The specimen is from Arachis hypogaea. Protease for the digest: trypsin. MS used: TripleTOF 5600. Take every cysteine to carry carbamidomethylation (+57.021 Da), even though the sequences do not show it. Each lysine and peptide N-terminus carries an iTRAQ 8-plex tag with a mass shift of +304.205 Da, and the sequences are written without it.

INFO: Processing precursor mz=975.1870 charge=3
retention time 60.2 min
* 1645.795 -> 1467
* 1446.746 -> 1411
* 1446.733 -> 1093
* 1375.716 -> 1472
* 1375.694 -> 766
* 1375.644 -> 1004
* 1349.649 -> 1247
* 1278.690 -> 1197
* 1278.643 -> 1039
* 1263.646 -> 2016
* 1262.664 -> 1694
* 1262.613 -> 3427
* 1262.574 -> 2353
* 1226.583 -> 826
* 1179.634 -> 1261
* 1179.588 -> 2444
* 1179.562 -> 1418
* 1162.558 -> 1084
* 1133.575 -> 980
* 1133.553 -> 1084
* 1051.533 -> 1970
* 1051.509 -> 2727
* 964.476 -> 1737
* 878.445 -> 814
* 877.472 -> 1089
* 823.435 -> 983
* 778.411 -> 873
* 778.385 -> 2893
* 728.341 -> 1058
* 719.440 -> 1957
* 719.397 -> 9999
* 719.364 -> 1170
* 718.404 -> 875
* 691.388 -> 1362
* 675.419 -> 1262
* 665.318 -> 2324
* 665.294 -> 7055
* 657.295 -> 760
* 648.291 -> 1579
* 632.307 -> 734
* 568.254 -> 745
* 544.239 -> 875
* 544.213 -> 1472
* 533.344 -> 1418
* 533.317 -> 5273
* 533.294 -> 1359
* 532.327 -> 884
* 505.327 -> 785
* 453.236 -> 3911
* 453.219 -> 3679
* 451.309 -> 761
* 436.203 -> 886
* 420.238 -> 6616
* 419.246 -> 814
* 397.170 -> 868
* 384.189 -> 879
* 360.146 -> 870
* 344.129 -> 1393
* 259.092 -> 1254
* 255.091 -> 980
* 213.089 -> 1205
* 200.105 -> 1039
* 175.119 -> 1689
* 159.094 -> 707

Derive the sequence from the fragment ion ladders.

Since the precursor at m/z 975.1870 has charge 3+, its neutral mass is 2922.539 Da.

y series, C-terminal residue first, counted from water plus a proton (19.018):
y1 175.119: +156.101 = R
y3 453.236: +278.117 = a gap, perhaps F + M
y4 568.254: +115.018 = D
y5 665.318: +97.064 = P
y6 778.385: +113.067 = L/I
y7 877.472: +99.087 = V
y9 1051.533: +174.061 = tentatively S + S
y10 1179.588: +128.055 = Q
y11 1278.643: +99.055 = V
Whole peptide (MH+) minus the last y ion: 1644.90 = a gap of unknown composition

Beginning at a proton (1.007), read the b ions from the N-terminus:
b1 420.238: +419.231 = D with the terminal +304.21
b2 533.317: +113.079 = L/I
b3 719.397: +186.080 = W
b(n) 1133.575: +414.178 = a gap of unknown composition
b(n) 1262.613: +129.038 = E
b(n) 1375.694: +113.081 = L/I
b(n) 1446.746: +71.052 = A

Across the two ladders, b 1446.746 to the complement of y 1278.643: 199.16 = a gap of unknown composition

From these steps alone: DLW[414.178 Da]ELA[199.16 Da]VQ[174.061 Da]VLPD[278.117 Da]R. L stands for leucine or isoleucine, which have the same mass.

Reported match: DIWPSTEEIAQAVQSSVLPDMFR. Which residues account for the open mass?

414.178 Da is PSTE, whose residues add up to 414.175.
199.16 Da is QA, whose residues add up to 199.096.
174.061 Da is SS, whose residues add up to 174.064.
278.117 Da is MF, whose residues add up to 278.109.
Peptide mass: 2922.474 Da (calculated).

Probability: 0.99
Peak assignments:
159.09: imm W
175.12: y1
259.09: int. EE
344.13: int. PDM
420.24: b1
436.20: y3-NH3
453.24: y3
505.33: a2
533.32: b2
568.25: y4
648.29: y5-NH3
665.32: y5
719.40: b3
778.39: y6
877.47: y7
964.48: y8
1051.53: y9
1133.58: b7
1162.56: y10-NH3
1179.59: y10
1262.61: b8
1278.64: y11
1375.69: b9
1446.75: b10